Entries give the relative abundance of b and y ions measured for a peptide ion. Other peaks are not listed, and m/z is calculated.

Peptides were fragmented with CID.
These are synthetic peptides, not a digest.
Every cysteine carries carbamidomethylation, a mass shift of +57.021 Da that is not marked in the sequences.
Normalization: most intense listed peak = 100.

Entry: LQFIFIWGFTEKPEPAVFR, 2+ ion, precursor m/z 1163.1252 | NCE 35
peak(389.218, 12) b3; peak(421.256, 2) y3;
peak(492.293, 2) y4; peak(502.302, 5) b4;
peak(587.317, 2) y10++; peak(589.346, 50) y5;
peak(649.371, 10) b5; peak(660.851, 1) y11++;
peak(689.362, 5) y12++; peak(718.388, 5) y6;
peak(762.455, 10) b6; peak(782.401, 6) y13++;
peak(804.435, 1) b13++; peak(815.441, 100) y7;
peak(838.943, 5) y14++; peak(868.956, 1) b14++;
peak(917.482, 1) b15++; peak(943.536, 58) y8;
peak(948.534, 12) b7; peak(953.001, 2) b16++;
peak(969.020, 5) y16++; peak(1002.535, 1) b17++;
peak(1005.556, 11) b8; peak(1072.579, 20) y9;
peak(1106.583, 6) y18++; peak(1152.624, 4) b9;
peak(1173.626, 25) y10; peak(1253.672, 7) b10;
peak(1320.695, 22) y11; peak(1377.716, 92) y12;
peak(1382.714, 7) b11; peak(1510.809, 4) b12;
peak(1563.795, 80) y13; peak(1607.862, 1) b13;
peak(1676.880, 20) y14; peak(1736.905, 10) b14;
peak(1823.948, 14) y15; peak(1833.957, 1) b15;
peak(1904.995, 1) b16; peak(1937.032, 2) y16

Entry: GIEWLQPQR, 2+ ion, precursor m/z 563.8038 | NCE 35
peak(171.113, 3) b2; peak(175.119, 5) y1;
peak(300.155, 6) b3; peak(303.178, 2) y2;
peak(321.190, 1) y5++; peak(400.230, 100) y3;
peak(414.230, 2) y6++; peak(478.751, 22) y7++;
peak(486.235, 16) b4; peak(528.289, 63) y4;
peak(535.293, 28) y8++; peak(599.319, 52) b5;
peak(641.373, 25) y5; peak(727.377, 66) b6;
peak(824.430, 2) b7; peak(827.452, 27) y6;
peak(952.489, 11) b8; peak(956.495, 6) y7;
peak(1069.579, 1) y8

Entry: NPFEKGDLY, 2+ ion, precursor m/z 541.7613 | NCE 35
peak(182.081, 41) y1; peak(212.103, 9) b2;
peak(295.165, 10) y2; peak(298.158, 1) y5++;
peak(337.169, 1) b6++; peak(359.171, 12) b3;
peak(362.679, 1) y6++; peak(394.682, 3) b7++;
peak(410.192, 1) y3; peak(436.213, 33) y7++;
peak(451.224, 47) b8++; peak(467.214, 2) y4;
peak(484.740, 100) y8++; peak(488.214, 6) b4

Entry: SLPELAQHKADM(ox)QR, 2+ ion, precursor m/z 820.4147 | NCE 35
peak(298.176, 1) b3; peak(303.178, 1) y2;
peak(427.219, 1) b4; peak(450.213, 14) y3;
peak(451.219, 4) y7++; peak(515.248, 1) y8++;
peak(538.298, 1) b10++; peak(540.303, 2) b5;
peak(550.767, 3) y9++; peak(565.240, 5) y4;
peak(607.309, 8) y10++; peak(611.340, 2) b6;
peak(636.277, 15) y5; peak(669.330, 1) b12++;
peak(671.830, 1) y11++; peak(720.357, 100) y12++;
peak(733.359, 1) b13++; peak(739.398, 2) b7;
peak(764.372, 13) y6; peak(776.899, 2) y13++;
peak(876.457, 7) b8; peak(901.431, 19) y7;
peak(1004.552, 11) b9; peak(1029.489, 8) y8;
peak(1075.589, 3) b10; peak(1100.527, 11) y9;
peak(1190.616, 23) b11; peak(1213.611, 3) y10;
peak(1337.652, 1) b12; peak(1342.653, 1) y11;
peak(1439.706, 2) y12; peak(1465.710, 2) b13

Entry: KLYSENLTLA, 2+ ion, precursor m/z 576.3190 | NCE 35
peak(203.139, 26) y2; peak(242.186, 6) b2;
peak(304.187, 12) y3; peak(311.166, 2) b5++;
peak(368.187, 1) b6++; peak(405.250, 14) b3;
peak(417.271, 5) y4; peak(475.253, 28) b8++;
peak(492.282, 4) b4; peak(531.795, 100) b9++;
peak(621.324, 13) b5; peak(660.356, 2) y6;
peak(735.367, 8) b6; peak(747.388, 11) y7;
peak(848.451, 35) b7; peak(910.452, 4) y8;
peak(949.499, 98) b8; peak(1023.536, 1) y9;
peak(1062.583, 6) b9

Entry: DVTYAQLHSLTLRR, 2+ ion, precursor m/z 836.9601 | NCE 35
peak(316.150, 1) b3; peak(331.220, 1) y2;
peak(441.767, 1) y7++; peak(444.304, 1) y3;
peak(479.214, 1) b4; peak(498.309, 1) y8++;
peak(508.246, 1) b9++; peak(545.352, 1) y4;
peak(550.251, 2) b5; peak(562.338, 2) y9++;
peak(597.857, 3) y10++; peak(615.312, 1) b11++;
peak(658.436, 1) y5; peak(671.854, 1) b12++;
peak(678.309, 1) b6; peak(679.389, 2) y11++;
peak(729.912, 5) y12++; peak(745.468, 2) y6;
peak(749.904, 3) b13++; peak(779.447, 100) y13++;
peak(791.393, 2) b7; peak(882.527, 2) y7;
peak(928.452, 3) b8; peak(995.611, 1) y8;
peak(1015.484, 2) b9; peak(1123.669, 1) y9;
peak(1128.568, 1) b10; peak(1194.707, 1) y10;
peak(1229.616, 1) b11; peak(1342.700, 1) b12;
peak(1357.770, 1) y11; peak(1458.818, 1) y12;
peak(1498.801, 6) b13

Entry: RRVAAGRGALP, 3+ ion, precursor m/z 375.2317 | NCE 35
peak(116.071, 34) y1; peak(157.108, 9) b2++;
peak(229.155, 9) y2; peak(242.161, 8) b4++;
peak(257.161, 3) y5++; peak(300.192, 2) y3;
peak(313.210, 9) b2; peak(321.190, 17) y7++;
peak(356.709, 100) y8++; peak(357.213, 100) y4;
peak(384.241, 3) b7++; peak(412.278, 6) b3;
peak(412.752, 6) b8++; peak(448.270, 18) b9++;
peak(483.315, 34) b4; peak(484.293, 38) y10++;
peak(504.812, 22) b10++; peak(513.314, 3) y5;
peak(570.336, 2) y6; peak(641.373, 1) y7;
peak(712.410, 2) y8; peak(767.475, 1) b7;
peak(811.478, 5) y9; peak(895.533, 1) b9

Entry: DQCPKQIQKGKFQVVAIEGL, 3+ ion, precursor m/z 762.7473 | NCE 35
peak(244.093, 2) b2; peak(315.139, 1) b5++;
peak(318.166, 5) y3; peak(379.169, 1) b6++;
peak(404.123, 6) b3; peak(431.250, 5) y4;
peak(499.740, 3) b8++; peak(501.176, 1) b4;
peak(502.287, 5) y5; peak(552.327, 1) y10++;
peak(563.787, 1) b9++; peak(580.837, 1) y11++;
peak(592.298, 2) b10++; peak(601.356, 2) y6;
peak(629.271, 5) b5; peak(644.885, 1) y12++;
peak(656.346, 8) b11++; peak(700.424, 59) y7;
peak(708.914, 2) y13++; peak(729.880, 3) b12++;
peak(757.330, 1) b6; peak(793.909, 10) b13++;
peak(828.483, 1) y8; peak(829.485, 3) y15++;
peak(843.443, 21) b14++; peak(870.414, 4) b7;
peak(892.977, 42) b15++; peak(893.533, 42) y16++;
peak(928.496, 51) b16++; peak(975.551, 1) y9;
peak(985.038, 100) b17++; peak(998.472, 6) b8;
peak(1022.075, 9) y18++; peak(1049.559, 35) b18++;
peak(1078.070, 14) b19++; peak(1103.646, 2) y10;
peak(1126.567, 2) b9; peak(1160.667, 1) y11;
peak(1183.589, 1) b10; peak(1288.762, 1) y12;
peak(1311.684, 1) b11; peak(1458.752, 1) b12

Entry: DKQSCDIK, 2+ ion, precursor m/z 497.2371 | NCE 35
peak(147.113, 9) y1; peak(244.129, 8) b2;
peak(260.197, 63) y2; peak(372.188, 14) b3;
peak(375.676, 2) y6++; peak(439.724, 59) y7++;
peak(459.220, 23) b4; peak(535.254, 8) y4;
peak(619.250, 6) b5; peak(622.286, 20) y5;
peak(734.277, 100) b6; peak(750.345, 21) y6;
peak(847.361, 2) b7

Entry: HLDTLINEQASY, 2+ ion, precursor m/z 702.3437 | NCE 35
peak(251.150, 2) b2; peak(269.113, 19) y2;
peak(340.150, 6) y3; peak(366.177, 1) b3;
peak(404.222, 1) b7++; peak(467.225, 2) b4;
peak(468.209, 13) y4; peak(468.743, 4) b8++;
peak(532.772, 4) b9++; peak(568.291, 45) b10++;
peak(580.309, 16) b5; peak(597.251, 11) y5;
peak(611.807, 74) b11++; peak(693.393, 100) b6;
peak(711.294, 12) y6; peak(807.436, 14) b7;
peak(824.378, 11) y7; peak(936.479, 18) b8;
peak(937.463, 10) y8; peak(1038.510, 2) y9;
peak(1064.537, 20) b9; peak(1135.574, 36) b10;
peak(1153.537, 1) y10; peak(1222.606, 7) b11;
peak(1266.621, 1) y11

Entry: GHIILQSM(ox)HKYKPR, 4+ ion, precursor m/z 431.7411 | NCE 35
peak(134.094, 1) y3+++; peak(136.589, 1) y2++;
peak(175.119, 7) y1; peak(188.448, 2) y4+++;
peak(195.088, 29) b2; peak(211.132, 1) b4++;
peak(231.147, 5) y5+++; peak(267.674, 2) b5++;
peak(272.172, 10) y2; peak(276.833, 1) y6+++;
peak(282.169, 2) y4++; peak(308.172, 16) b3;
peak(325.845, 4) y7+++; peak(331.703, 4) b6++;
peak(345.180, 2) b9+++; peak(346.216, 7) y5++;
peak(354.855, 7) y8+++; peak(375.219, 3) b7++;
peak(397.541, 8) y9+++; peak(400.267, 8) y3;
peak(414.746, 36) y6++; peak(421.256, 32) b4;
peak(435.236, 2) y10+++; peak(442.233, 1) b11+++;
peak(448.737, 1) b8++; peak(484.931, 9) b12+++;
peak(488.263, 12) y7++; peak(510.626, 67) y12+++;
peak(517.266, 9) b9++; peak(517.282, 9) b13+++;
peak(531.779, 100) y8++; peak(534.340, 23) b5;
peak(556.312, 6) y13+++; peak(563.330, 11) y4;
peak(581.313, 3) b10++; peak(595.809, 22) y9++;
peak(652.351, 26) y10++; peak(662.398, 3) b6;
peak(691.425, 2) y5; peak(708.893, 2) y11++;
peak(726.893, 1) b12++; peak(765.435, 1) y12++;
peak(775.419, 1) b13++; peak(828.484, 1) y6;
peak(896.466, 1) b8; peak(975.519, 1) y7;
peak(1033.525, 1) b9

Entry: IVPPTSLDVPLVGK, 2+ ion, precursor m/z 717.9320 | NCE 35
peak(204.134, 1) y2; peak(310.213, 1) b3;
peak(364.221, 1) y7++; peak(416.287, 1) y4;
peak(420.763, 1) y8++; peak(464.279, 1) y9++;
peak(508.313, 1) b5; peak(514.803, 1) y10++;
peak(563.329, 1) y11++; peak(595.345, 1) b6;
peak(611.856, 41) y12++; peak(612.408, 100) y6;
peak(661.390, 2) y13++; peak(708.429, 1) b7;
peak(727.435, 1) y7; peak(823.456, 1) b8;
peak(840.519, 1) y8; peak(922.524, 3) b9;
peak(927.551, 1) y9; peak(1019.577, 1) b10;
peak(1028.599, 1) y10; peak(1125.651, 4) y11;
peak(1132.661, 1) b11; peak(1222.704, 12) y12;
peak(1231.730, 2) b12; peak(1288.751, 1) b13;
peak(1321.773, 1) y13

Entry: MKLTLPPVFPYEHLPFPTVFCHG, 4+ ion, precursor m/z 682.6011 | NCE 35
peak(187.068, 1) y3++; peak(187.117, 1) b3++;
peak(213.098, 3) y2; peak(260.143, 9) b2;
peak(294.183, 8) b5++; peak(310.136, 8) y5++;
peak(373.129, 9) y3; peak(373.227, 9) b3;
peak(391.236, 12) b7++; peak(409.187, 39) y7++;
peak(440.770, 36) b8++; peak(474.274, 8) b4;
peak(482.721, 14) y8++; peak(514.304, 48) b9++;
peak(518.611, 16) b13+++; peak(520.197, 21) y4;
peak(531.247, 14) y9++; peak(535.250, 15) y13+++;
peak(556.306, 7) b14+++; peak(567.601, 40) y14+++;
peak(587.359, 50) b5; peak(587.789, 50) y10++;
peak(588.657, 32) b15+++; peak(616.624, 52) y15+++;
peak(619.266, 30) y5; peak(637.679, 47) b16+++;
peak(644.362, 20) b11++; peak(649.647, 18) y16+++;
peak(656.319, 28) y11++; peak(684.411, 1) b6;
peak(708.883, 100) b12++; peak(714.349, 42) y18+++;
peak(720.313, 17) y6; peak(736.736, 5) b19+++;
peak(752.043, 9) y19+++; peak(777.413, 8) b13++;
peak(781.464, 7) b7; peak(785.726, 7) y20+++;
peak(785.759, 7) b20+++; peak(802.372, 15) y13++;
peak(817.366, 60) y7; peak(823.421, 11) y21+++;
peak(833.955, 20) b14++; peak(880.532, 46) b8;
peak(882.481, 13) b15++; peak(884.788, 18) b22+++;
peak(924.432, 50) y15++; peak(956.016, 95) b16++;
peak(964.435, 15) y8; peak(973.967, 11) y16++;
peak(1004.542, 3) b17++; peak(1022.493, 12) y17++;
peak(1027.601, 26) b9; peak(1055.066, 4) b18++;
peak(1061.487, 5) y9; peak(1071.019, 3) y18++;
peak(1104.600, 12) b19++; peak(1124.654, 2) b10;
peak(1174.571, 2) y10; peak(1178.085, 3) y20++;
peak(1178.134, 3) b20++; peak(1234.627, 2) y21++;
peak(1311.630, 1) y11; peak(1440.673, 1) y12

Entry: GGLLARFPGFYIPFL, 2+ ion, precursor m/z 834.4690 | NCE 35
peak(279.170, 2) y2; peak(341.218, 1) b4;
peak(358.216, 1) b7++; peak(376.223, 42) y3;
peak(412.255, 2) b5; peak(435.253, 1) b9++;
peak(489.307, 7) y4; peak(568.357, 4) b6;
peak(590.319, 17) b11++; peak(646.861, 21) b12++;
peak(652.370, 3) y5; peak(664.364, 4) y11++;
peak(695.388, 9) b13++; peak(715.425, 9) b7;
peak(720.906, 4) y12++; peak(768.922, 54) b14++;
peak(777.448, 12) y13++; peak(799.439, 3) y6;
peak(805.958, 27) y14++; peak(812.478, 4) b8;
peak(856.460, 1) y7; peak(869.499, 1) b9;
peak(953.513, 9) y8; peak(1016.568, 9) b10;
peak(1100.582, 3) y9; peak(1179.631, 11) b11;
peak(1256.683, 2) y10; peak(1292.715, 100) b12;
peak(1327.720, 2) y11; peak(1389.768, 1) b13;
peak(1440.804, 1) y12